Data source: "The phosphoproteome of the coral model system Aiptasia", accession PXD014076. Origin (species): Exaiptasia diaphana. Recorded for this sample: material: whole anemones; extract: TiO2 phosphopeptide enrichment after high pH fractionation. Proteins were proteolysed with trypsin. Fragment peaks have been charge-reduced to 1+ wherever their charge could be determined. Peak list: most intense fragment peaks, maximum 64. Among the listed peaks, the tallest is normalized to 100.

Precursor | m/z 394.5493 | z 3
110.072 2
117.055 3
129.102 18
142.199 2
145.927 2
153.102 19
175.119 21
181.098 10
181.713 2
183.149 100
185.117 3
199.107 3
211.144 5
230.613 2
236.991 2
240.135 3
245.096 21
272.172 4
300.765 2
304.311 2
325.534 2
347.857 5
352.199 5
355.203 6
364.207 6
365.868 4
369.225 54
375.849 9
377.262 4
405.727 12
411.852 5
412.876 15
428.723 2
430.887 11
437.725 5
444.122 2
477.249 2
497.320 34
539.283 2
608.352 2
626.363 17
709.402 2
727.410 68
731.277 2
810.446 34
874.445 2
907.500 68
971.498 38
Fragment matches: 175.119 [y1 +R], 272.172 [y2 +P], 369.225 [y3 +P], 185.117 [y3++], 497.320 [y4 +K], 626.363 [y5 +E], 727.410 [y6 +T], 364.207 [y6++], 874.445 [y7 +M(+15.99)], 437.725 [y7++], 971.498 [y8 +P], 211.144 [b2 +PI], 352.199 [y3-NH3], 608.352 [y5-H2O], 709.402 [y6-H2O], 355.203 [y6-H2O++], 810.446 [y7-CH4SO], 405.727 [y7-CH4SO++], 428.723 [y7-H2O++], 907.500 [y8-CH4SO], 477.249 [y8-H2O++], 183.149 [a2], 245.096 [internal PM(+15.99)]
ID: PIPM(+15.99)TEKPPR
Confidence: high, 98%
Also possible: none
PTMs: oxidation on M4
Chemical formula: C52H88N14O15S
Precursor error: -1.1 ppm
Share of listed intensity explained: 79%
Protein's organism: Exaiptasia diaphana